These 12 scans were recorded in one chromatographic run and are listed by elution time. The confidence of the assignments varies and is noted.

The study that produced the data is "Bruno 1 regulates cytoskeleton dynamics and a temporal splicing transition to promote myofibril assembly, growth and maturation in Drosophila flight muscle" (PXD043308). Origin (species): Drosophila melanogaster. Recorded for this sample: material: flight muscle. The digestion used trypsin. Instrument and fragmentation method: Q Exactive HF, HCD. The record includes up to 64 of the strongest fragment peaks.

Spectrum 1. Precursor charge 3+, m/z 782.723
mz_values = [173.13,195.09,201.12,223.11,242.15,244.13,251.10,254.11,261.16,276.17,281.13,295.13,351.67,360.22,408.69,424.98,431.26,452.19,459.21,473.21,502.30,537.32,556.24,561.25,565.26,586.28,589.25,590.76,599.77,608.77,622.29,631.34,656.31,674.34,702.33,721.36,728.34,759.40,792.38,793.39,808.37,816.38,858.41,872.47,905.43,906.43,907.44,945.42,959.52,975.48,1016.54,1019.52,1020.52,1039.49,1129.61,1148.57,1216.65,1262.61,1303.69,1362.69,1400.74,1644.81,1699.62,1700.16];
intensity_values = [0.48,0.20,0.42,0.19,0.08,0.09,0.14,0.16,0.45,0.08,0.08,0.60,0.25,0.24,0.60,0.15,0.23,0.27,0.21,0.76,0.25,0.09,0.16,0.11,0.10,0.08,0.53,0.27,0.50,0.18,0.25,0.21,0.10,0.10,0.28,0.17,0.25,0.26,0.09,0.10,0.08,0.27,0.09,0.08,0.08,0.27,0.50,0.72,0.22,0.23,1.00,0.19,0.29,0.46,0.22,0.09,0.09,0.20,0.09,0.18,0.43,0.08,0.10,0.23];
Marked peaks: y2 = 261.16 | y3 = 360.22 | y4 = 431.26 | y5 = 502.30 | y6 = 631.34 | y7 = 759.40 | y8 = 872.47 | y9 = 959.52 | y10 = 1016.54 | y11 = 1129.61 | y12 = 1216.65 | y13 = 1303.69 | y14 = 1400.74 | b2 = 195.09 | b5 = 452.19 | b6 = 589.25 | b6^2 = 295.13 | b7 = 702.33 | b7^2 = 351.67 | b8 = 816.38 | b8^2 = 408.69 | b9 = 945.42 | b9^2 = 473.21 | b11^2 = 565.26 | b12^2 = 608.77 | y2-17 = 244.13 | b11-18^2 = 556.24 | b12-18^2 = 599.77 | b13-18^2 = 656.31 | b15-18^2 = 728.34 | a6 = 561.25 | a7 = 674.34 | int(SI-28) = 173.13 | int(SI) = 201.12 | int(LQ) = 242.15
Suggested sequence: HGGEAHINEPSSIGSLQEAAVNK isolated at M+1
Probability: 99%
Alternative assignments: -
Explained intensity: 68%; Backbone bonds with an ion: 18 of 22

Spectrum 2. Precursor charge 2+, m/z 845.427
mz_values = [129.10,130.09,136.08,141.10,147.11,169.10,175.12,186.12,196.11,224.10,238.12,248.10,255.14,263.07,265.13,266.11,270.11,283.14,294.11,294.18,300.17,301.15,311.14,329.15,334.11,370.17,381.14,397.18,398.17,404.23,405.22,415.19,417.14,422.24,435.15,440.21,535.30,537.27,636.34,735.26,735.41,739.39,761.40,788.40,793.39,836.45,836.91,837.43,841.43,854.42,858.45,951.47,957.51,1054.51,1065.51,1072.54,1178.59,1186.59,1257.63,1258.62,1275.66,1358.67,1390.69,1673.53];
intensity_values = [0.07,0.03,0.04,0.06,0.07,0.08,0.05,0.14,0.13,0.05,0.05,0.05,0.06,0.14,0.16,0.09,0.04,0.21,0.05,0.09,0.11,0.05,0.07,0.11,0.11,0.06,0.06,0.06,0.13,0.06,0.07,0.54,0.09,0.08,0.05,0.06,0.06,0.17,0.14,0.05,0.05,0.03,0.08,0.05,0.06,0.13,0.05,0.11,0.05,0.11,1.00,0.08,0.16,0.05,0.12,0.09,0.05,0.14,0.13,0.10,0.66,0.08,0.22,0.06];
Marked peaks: y1 = 147.11 | y2 = 294.18 | y3 = 422.24 | y4 = 537.27 | y5 = 636.34 | y6 = 735.41 | y7 = 836.45 | y8 = 951.47 | y9 = 1065.51 | y10 = 1178.59 | y11 = 1275.66 | y12 = 1390.69 | y13^2 = 788.40 | b2 = 300.17 | b3 = 415.19 | b9 = 1054.51 | y1-18 = 129.10 | y1-17 = 130.09 | y3-18 = 404.23 | y3-17 = 405.22 | y11-18 = 1257.63 | y11-17 = 1258.62 | b2-17 = 283.14 | b3-18 = 397.18 | b3-17 = 398.17 | prec-17^2 = 836.91 | int(K[Carbamidomethyl]D) = 301.15 | int(DPLN) = 440.21
Suggested sequence: NK[Carbamidomethyl]DPLNDTVVDQFK
Probability: 70%
Alternative assignments: [Carbamidomethyl]-NKDPLNDTVVDQFK, probability 5%
These differ only in where the modification sits.

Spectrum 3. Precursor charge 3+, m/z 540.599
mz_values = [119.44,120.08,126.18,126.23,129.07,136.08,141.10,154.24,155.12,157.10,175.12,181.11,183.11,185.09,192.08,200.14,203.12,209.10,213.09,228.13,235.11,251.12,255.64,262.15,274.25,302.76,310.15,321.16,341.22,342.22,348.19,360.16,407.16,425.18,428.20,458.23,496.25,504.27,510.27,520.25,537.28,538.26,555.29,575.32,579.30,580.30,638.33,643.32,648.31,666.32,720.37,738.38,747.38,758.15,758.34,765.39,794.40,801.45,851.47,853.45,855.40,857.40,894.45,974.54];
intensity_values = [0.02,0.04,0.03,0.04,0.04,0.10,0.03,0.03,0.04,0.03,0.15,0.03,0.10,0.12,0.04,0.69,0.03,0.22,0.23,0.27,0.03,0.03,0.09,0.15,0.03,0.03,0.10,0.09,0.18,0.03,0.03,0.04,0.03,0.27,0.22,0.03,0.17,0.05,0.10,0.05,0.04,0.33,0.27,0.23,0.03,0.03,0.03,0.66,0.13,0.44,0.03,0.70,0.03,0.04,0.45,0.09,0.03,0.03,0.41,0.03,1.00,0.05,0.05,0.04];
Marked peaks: y1 = 175.12 | y4 = 496.25 | y5 = 643.32 | y6 = 758.34 | y7 = 855.40 | y7^2 = 428.20 | b2 = 209.10 | b3 = 310.15 | b4 = 425.18 | b5 = 538.26 | b6 = 666.32 | b7 = 765.39 | y2-17 = 321.16 | b4-18 = 407.16 | b5-18 = 520.25 | b6-18 = 648.31 | b7-18 = 747.38 | a2 = 181.11 | a5 = 510.27 | int(PD-28) = 185.09 | int(QV-28) = 200.14 | int(PD) = 213.09 | int(QV) = 228.13 | int(FS) = 235.11 | int(LQV) = 341.22 | int(PDF) = 360.16 | int(TDLQ) = 458.23 | immonium F = 120.08 | immonium Y = 136.08
Suggested sequence: AHTDLQVPDFSAYR
Probability: 99%
Alternative assignments: -
Explained intensity: 69%; Backbone bonds with an ion: 10 of 13; Cleavage: one end was not made by the enzyme

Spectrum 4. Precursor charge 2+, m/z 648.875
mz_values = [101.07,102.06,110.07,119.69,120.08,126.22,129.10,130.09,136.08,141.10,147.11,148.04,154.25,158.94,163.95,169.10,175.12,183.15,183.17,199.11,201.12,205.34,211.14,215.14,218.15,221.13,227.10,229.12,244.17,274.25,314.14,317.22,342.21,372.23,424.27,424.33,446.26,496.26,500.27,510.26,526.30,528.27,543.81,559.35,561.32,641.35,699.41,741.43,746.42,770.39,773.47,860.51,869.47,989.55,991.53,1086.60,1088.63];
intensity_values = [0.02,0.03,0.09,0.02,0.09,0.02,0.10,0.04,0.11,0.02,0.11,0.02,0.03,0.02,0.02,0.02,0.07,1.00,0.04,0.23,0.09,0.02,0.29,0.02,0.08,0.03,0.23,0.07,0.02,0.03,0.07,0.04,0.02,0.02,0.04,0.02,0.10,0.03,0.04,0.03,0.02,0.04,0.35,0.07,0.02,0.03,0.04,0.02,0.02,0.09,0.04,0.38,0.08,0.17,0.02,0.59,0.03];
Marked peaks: y1 = 147.11 | y2 = 218.15 | y3 = 317.22 | y4 = 446.26 | y5 = 559.35 | y7 = 773.47 | y8 = 860.51 | y9 = 989.55 | y10 = 1086.60 | y10^2 = 543.81 | b2 = 211.14 | y1-18 = 129.10 | y1-17 = 130.09 | y2-17 = 201.12 | a2 = 183.15 | int(PE-28) = 199.11 | int(TL) = 215.14 | int(PE) = 227.10 | int(EV) = 229.12 | int(PES) = 314.14 | int(PESTL) = 528.27 | int(PESTLL) = 641.35 | immonium E = 102.06
Suggested sequence: PIPESTLLEVAK
Probability: 99%
Alternative assignments: -
Explained intensity: 77%; Backbone bonds with an ion: 9 of 11

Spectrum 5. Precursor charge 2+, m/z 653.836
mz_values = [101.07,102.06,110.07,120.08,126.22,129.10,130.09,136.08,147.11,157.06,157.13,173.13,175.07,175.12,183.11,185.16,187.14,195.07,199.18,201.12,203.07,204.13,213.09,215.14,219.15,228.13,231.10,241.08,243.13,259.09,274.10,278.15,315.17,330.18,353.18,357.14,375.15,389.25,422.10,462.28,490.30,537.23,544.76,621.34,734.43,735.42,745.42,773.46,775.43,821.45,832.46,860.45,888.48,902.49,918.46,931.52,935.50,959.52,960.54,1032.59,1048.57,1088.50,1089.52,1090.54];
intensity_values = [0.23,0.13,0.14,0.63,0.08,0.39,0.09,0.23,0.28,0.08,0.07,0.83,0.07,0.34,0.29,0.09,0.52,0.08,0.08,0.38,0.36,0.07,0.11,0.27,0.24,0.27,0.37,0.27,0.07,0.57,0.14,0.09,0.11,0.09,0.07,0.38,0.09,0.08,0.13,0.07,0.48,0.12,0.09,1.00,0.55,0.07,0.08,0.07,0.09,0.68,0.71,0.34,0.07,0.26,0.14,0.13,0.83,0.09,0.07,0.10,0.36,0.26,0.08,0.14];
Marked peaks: y1 = 147.11 | y2 = 278.15 | y4 = 462.28 | y7 = 775.43 | y8 = 832.46 | y9 = 931.52 | y10 = 1032.59 | b2 = 203.07 | b3 = 274.10 | b4 = 375.15 | y1-18 = 129.10 | y1-17 = 130.09 | b4-18 = 357.14 | a2 = 175.07 | immonium E = 102.06
Suggested sequence: SDATVGEAIALMK isolated at M+1
Probability: 90%
Alternative assignments: -
Explained intensity: 20%; Backbone bonds with an ion: 8 of 12

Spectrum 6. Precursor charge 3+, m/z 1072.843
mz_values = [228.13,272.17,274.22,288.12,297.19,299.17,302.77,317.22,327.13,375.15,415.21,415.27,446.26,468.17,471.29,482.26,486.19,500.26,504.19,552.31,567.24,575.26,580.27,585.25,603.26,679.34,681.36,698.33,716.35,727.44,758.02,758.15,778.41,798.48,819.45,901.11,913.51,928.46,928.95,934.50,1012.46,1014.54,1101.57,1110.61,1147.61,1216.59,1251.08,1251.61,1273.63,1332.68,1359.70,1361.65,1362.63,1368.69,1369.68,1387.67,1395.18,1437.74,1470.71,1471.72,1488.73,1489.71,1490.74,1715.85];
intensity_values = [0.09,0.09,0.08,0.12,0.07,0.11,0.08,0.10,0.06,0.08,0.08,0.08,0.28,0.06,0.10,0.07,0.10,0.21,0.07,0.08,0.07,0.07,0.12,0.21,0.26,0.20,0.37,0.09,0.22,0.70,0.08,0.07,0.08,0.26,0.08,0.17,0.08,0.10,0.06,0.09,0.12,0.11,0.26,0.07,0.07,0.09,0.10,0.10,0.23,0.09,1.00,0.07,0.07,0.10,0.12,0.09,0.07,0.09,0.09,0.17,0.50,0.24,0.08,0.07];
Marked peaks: y3 = 317.22 | y4 = 446.26 | y7 = 727.44 | y8 = 798.48 | y9 = 913.51 | y10 = 1014.54 | y11 = 1101.57 | y12 = 1216.59 | y13 = 1273.63 | y14 = 1387.67 | y15 = 1488.73 | b5 = 504.19 | b6 = 603.26 | b7 = 716.35 | y14-18 = 1369.68 | y15-18 = 1470.71 | y15-17 = 1471.72 | b5-18 = 486.19 | b6-18 = 585.25 | b7-18 = 698.33 | a6 = 575.26 | int(SEA) = 288.12 | int(SSEA) = 375.15 | int(PAIEA) = 482.26
Suggested sequence: ESSEAVLPAVENGSEEVTNGDSTDAPAIEAVK isolated at M+1
Probability: 45%
Alternative assignments: ESSEAVLPAVEN[Deamidated]GSEEVTNGDSTDAPAIEAVK, probability 45%
The 1 Da shift has two readings: isotope or deamidation.

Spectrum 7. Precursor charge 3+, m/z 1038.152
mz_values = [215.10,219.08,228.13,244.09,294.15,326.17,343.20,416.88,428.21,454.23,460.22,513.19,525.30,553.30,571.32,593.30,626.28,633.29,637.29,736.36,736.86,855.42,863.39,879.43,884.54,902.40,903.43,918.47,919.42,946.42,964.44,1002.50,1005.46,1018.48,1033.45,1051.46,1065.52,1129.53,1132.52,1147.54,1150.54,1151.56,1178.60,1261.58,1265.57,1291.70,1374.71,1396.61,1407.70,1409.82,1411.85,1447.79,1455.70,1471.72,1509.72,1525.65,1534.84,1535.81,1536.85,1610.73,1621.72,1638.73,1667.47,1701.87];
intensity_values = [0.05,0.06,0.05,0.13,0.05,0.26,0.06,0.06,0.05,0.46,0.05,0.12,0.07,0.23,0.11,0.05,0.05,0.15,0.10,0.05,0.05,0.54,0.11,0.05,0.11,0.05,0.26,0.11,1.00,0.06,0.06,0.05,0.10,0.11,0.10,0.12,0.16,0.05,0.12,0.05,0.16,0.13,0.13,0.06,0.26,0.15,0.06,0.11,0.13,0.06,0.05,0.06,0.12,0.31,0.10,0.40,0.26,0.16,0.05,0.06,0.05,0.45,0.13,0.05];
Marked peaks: y2 = 294.15 | y5 = 593.30 | y8 = 919.42 | y8^2 = 460.22 | y9 = 1018.48 | y11 = 1261.58 | y13 = 1471.72 | y13^2 = 736.36 | b2 = 215.10 | b6 = 637.29 | b8 = 863.39 | b9 = 964.44 | b10 = 1051.46 | b11 = 1150.54 | b12 = 1265.57 | b12^2 = 633.29 | b13 = 1396.61 | b14 = 1525.65 | b15 = 1638.73 | y8-64 = 855.42 | y8-17 = 902.40 | y8-64^2 = 428.21 | y10-17 = 1129.53 | b9-18 = 946.42 | b10-18 = 1033.45 | b11-18 = 1132.52 | a15 = 1610.73 | int(QV) = 228.13 | int(DQ) = 244.09 | int(PLD) = 326.17 | int(PLDQ) = 454.23 | int(PNDAD) = 513.19 | int(PLDQV) = 553.30 | int(PNDADI) = 626.28 | y13^2 isotope = 736.86
Suggested sequence: DVLDHGPETSVDMELPLDQVPNDADIM[Oxidation]K isolated at M+3
Probability: 99%
Alternative assignments: -
Explained intensity: 67%; Backbone bonds with an ion: 15 of 27

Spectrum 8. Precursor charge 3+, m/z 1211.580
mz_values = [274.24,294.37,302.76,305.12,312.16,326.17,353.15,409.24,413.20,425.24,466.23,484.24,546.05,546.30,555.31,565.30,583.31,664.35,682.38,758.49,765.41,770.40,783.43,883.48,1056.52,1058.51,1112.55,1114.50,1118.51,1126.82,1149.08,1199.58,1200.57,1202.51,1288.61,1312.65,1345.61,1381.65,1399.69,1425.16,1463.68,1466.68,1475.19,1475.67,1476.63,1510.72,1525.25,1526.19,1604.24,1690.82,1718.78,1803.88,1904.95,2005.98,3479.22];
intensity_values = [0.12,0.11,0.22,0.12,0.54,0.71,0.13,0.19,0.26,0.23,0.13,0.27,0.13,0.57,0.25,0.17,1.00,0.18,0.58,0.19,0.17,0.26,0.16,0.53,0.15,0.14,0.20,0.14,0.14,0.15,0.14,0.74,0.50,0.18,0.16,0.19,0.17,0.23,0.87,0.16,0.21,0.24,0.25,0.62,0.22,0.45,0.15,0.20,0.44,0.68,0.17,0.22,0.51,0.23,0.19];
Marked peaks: y3 = 409.24 | y4 = 546.30 | y6 = 770.40 | y7 = 883.48 | y9 = 1112.55 | y10 = 1199.58 | y11 = 1312.65 | y12 = 1399.69 | y14 = 1690.82 | y15 = 1803.88 | y16 = 1904.95 | y17 = 2005.98 | y21^2 = 1288.61 | y23^2 = 1381.65 | y24^2 = 1425.16 | y25^2 = 1475.67 | y28^2 = 1604.24 | b3 = 312.16 | b4 = 425.24 | b6 = 583.31 | b7 = 682.38 | b8 = 783.43 | b11 = 1056.52 | b14 = 1463.68 | y13-17 = 1510.72 | y25-18^2 = 1466.68 | b6-18 = 565.30 | b8-18 = 765.41 | a6 = 555.31 | int(PDL) = 326.17 | int(PDLS) = 413.20 | int(PDLSA) = 484.24
Suggested sequence: VPDLSAVTSADYDQ[Deamidated]YTTLYQSLSNDISHHYVK isolated at M+1
Probability: 90%
Alternative assignments: -
Explained intensity: 75%; Backbone bonds with an ion: 20 of 31

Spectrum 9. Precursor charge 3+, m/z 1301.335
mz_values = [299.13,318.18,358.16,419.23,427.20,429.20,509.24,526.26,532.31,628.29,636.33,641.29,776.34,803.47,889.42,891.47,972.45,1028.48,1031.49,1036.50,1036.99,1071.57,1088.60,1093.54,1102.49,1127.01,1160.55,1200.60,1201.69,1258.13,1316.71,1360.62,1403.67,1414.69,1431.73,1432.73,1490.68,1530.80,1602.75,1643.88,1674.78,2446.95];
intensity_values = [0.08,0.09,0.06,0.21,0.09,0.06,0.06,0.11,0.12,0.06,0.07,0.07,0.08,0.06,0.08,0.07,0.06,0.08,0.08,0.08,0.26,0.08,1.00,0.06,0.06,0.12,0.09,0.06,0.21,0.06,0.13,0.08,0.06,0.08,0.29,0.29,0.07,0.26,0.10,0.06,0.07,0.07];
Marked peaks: y3 = 318.18 | y4 = 419.23 | y5 = 532.31 | y8 = 803.47 | y11 = 1088.60 | y12 = 1201.69 | y13 = 1316.71 | y14 = 1431.73 | y15 = 1530.80 | y16 = 1643.88 | y11-17 = 1071.57 | y14-17 = 1414.69 | int(PNS) = 299.13 | int(PNSQ) = 427.20 | int(PNSQV) = 526.26 | int(PNSQVD) = 641.29 | y14 isotope = 1432.73
Suggested sequence: ALPNSQVDFSNILHGEQYLEIVDDLPTSGTLLTNGK isolated at M+3
Probability: 85%
Alternative assignments: -
Explained intensity: 62%; Backbone bonds with an ion: 10 of 35

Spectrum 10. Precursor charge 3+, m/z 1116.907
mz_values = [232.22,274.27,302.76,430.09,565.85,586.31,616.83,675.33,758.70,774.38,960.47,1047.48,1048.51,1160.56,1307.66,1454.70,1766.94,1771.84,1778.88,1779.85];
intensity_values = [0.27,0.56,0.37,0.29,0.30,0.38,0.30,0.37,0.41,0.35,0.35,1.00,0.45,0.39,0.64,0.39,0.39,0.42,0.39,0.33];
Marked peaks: y6 = 675.33 | y7 = 774.38 | y9 = 960.47 | y10 = 1047.48 | y11 = 1160.56 | y12 = 1307.66 | y13 = 1454.70 | y16 = 1778.88
Suggested sequence: DINVTNATLLAGGSELPINFFISDAVDDIGQK isolated at M+1
Probability: 55%
Alternative assignments: -

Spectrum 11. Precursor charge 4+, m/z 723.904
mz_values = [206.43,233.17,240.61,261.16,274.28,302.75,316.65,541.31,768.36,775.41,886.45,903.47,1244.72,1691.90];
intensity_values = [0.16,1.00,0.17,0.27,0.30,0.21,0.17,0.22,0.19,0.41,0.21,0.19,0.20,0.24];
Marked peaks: y5 = 541.31 | y7 = 775.41 | y8 = 903.47 | b2 = 261.16 | y8-17 = 886.45 | a2 = 233.17
Suggested sequence: IFEGTNDILRLFIALTGIQYAGSHLK isolated at M+2
Probability: 60%
Alternative assignments: -

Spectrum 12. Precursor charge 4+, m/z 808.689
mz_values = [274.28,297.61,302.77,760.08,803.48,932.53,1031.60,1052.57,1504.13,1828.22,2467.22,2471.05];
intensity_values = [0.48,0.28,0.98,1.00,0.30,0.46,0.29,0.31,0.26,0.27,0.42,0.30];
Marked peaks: y7 = 803.48 | y8 = 932.53 | y9 = 1031.60 | b10 = 1052.57
Suggested sequence: VLNPVTGEEILLQQAIEM[Oxidation]GFVELETTLVK isolated at M+2
Probability: 60%
Alternative assignments: -